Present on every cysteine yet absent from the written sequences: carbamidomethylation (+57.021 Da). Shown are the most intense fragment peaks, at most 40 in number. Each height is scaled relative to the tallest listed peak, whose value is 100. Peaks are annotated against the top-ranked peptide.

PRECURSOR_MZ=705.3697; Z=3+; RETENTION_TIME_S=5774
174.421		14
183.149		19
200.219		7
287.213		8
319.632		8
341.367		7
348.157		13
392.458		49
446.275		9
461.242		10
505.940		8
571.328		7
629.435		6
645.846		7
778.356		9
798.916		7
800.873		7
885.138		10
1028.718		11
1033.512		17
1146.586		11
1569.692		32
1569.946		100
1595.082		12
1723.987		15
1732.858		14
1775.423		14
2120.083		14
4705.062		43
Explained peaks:
- y(4), 446.275
- y(7), 778.356
- y(10), 1033.512
- y(11), 1146.586
Peptide matches:
1) (pyro)-QSVPIPSYLIAIACGDLASR: 0.60
Precursor neutral mass: 2113.087 Da

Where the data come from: This one is from Schistosoma mansoni. Protease: trypsin.